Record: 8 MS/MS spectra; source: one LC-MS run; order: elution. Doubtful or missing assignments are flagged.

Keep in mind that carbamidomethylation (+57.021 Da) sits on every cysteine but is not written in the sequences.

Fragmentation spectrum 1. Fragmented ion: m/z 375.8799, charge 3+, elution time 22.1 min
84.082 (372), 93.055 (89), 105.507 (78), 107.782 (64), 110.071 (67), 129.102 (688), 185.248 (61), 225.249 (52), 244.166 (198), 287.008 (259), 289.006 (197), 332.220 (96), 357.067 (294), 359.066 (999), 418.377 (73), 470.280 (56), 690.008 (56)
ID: unassigned
Neutral mass: 1124.618 Da

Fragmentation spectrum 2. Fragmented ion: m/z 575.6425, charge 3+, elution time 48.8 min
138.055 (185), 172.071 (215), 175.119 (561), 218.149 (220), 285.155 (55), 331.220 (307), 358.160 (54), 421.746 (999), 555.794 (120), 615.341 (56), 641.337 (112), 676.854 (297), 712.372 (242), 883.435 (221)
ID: GNLAAGGRGEARPLTER [highly likely]
Intensity explained: 79%
Protein: Glutathione synthetase (gshB, Q88D35)
Species: Pseudomonas putida
Neutral mass: 1723.906 Da
Ions assigned: 421.746: y7 2+ | 175.119: y1 | 676.854: y13-NH3 2+ | 712.372: y14-NH3 2+ | 883.435: b10 | 172.071: b2 | 555.794: b12 2+ | 641.337: y12-NH3 2+ | 615.341: y5 | 285.155: b3

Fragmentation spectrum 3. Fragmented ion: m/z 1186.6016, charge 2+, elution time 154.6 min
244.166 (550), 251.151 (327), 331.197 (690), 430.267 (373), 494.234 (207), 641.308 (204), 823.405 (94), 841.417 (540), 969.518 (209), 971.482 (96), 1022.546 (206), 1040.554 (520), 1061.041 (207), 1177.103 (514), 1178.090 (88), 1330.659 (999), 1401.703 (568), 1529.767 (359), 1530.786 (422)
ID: unassigned
Neutral mass: 2371.189 Da
A peptide near this m/z would explain some peaks: HLNEFTVKAPEDVTLMDVSPK [z=2] - 244.166: y2 | 251.151: b2 | 331.197: y3 | 430.267: y4 | 494.234: b4 | 641.308: b5 | 841.417: b7 | 969.518: b8 | 1040.554: b9 | 1330.659: y12

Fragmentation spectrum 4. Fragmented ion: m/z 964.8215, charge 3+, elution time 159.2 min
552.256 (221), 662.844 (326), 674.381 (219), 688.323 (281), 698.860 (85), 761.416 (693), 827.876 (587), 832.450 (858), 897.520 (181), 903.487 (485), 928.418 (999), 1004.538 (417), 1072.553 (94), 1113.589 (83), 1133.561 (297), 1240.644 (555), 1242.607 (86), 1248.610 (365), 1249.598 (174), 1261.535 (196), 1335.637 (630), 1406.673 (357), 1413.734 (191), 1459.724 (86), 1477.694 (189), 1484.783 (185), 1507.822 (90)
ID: unknown
Neutral mass: 2891.443 Da

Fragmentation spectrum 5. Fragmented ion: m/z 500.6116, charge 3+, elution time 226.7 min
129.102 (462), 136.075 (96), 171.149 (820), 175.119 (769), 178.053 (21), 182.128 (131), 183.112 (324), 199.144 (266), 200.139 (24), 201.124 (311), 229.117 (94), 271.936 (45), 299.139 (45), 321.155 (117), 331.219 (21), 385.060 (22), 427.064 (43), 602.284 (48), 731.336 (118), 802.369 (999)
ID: no confident match
Neutral mass: 1498.813 Da

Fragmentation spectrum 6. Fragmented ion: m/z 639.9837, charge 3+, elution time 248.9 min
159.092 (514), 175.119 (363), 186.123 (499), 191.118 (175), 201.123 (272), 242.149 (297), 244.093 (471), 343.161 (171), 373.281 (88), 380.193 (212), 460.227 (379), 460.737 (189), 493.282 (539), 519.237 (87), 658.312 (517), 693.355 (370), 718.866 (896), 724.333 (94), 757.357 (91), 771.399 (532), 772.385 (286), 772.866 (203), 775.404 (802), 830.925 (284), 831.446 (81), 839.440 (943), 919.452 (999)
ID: unknown
Neutral mass: 1916.929 Da

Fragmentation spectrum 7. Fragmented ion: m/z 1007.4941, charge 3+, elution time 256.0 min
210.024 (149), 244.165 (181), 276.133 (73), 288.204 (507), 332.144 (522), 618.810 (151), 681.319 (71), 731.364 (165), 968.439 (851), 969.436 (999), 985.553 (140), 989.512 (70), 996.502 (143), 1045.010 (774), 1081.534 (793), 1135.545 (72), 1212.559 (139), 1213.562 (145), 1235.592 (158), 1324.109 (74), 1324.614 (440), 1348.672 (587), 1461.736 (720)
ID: unidentified
Neutral mass: 3019.460 Da

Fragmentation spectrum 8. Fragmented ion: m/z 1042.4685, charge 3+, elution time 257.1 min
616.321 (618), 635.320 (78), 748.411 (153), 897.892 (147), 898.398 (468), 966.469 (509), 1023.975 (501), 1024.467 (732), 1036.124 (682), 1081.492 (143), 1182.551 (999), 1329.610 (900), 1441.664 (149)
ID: not identified
Neutral mass: 3124.384 Da

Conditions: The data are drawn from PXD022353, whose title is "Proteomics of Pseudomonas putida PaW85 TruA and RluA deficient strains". Origin (species): Pseudomonas putida KT2440. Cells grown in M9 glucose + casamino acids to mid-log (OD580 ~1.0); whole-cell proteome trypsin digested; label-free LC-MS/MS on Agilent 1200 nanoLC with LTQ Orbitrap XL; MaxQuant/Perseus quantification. Sample conditions: strain: PaW85 (KT2440 isogenic); material: whole cells; genotype: rluA deletion; medium: M9 glucose + casamino acids; time: mid-log phase. Digestion was done with trypsin. Instrument | LTQ Orbitrap XL.